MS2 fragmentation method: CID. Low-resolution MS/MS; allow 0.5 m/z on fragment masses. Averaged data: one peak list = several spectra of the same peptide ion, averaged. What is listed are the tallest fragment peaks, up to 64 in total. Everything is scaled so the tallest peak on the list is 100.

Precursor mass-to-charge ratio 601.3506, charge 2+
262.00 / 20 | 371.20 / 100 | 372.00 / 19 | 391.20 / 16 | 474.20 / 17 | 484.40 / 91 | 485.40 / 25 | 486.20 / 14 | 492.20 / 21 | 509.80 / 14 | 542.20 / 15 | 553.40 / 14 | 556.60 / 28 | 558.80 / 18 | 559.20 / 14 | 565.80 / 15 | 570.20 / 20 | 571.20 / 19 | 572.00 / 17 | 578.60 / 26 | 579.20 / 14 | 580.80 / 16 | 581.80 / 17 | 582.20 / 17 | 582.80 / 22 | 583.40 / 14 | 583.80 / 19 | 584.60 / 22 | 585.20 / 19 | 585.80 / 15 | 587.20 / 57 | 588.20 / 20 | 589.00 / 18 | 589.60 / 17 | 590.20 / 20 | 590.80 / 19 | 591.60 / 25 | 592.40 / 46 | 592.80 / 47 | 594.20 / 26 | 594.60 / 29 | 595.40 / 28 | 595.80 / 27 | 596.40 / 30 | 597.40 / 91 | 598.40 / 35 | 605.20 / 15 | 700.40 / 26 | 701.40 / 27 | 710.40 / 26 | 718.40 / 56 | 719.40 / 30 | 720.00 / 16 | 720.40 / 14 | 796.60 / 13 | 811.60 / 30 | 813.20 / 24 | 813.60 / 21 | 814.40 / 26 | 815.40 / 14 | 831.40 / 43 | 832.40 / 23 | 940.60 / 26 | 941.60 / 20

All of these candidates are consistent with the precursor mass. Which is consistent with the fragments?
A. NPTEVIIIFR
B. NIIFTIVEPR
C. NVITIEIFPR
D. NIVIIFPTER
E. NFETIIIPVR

NFETIIIPVR, listed as E. How many b and y ions match? 0 for A, 1 for B, 0 for C, 2 for D and 12 for E.

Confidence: 99%
Peak identities: 262.00 (b2); 371.20 (y3); 391.20 (b3); 474.20 (b4-H2O); 484.40 (y4); 485.40 (y4 M+1); 492.20 (b4); 587.20 (b5-H2O); 588.20 (b5-H2O M+1); 592.40 (parent-H2O++); 597.40 (y5); 598.40 (y5 M+1); 605.20 (b5); 700.40 (b6-H2O); 701.40 (b6-NH3); 710.40 (y6); 718.40 (b6); 719.40 (b6 M+1); 811.60 (y7); 814.40 (b7-NH3); 815.40 (b7-NH3 M+1); 831.40 (b7); 832.40 (b7 M+1); 940.60 (y8)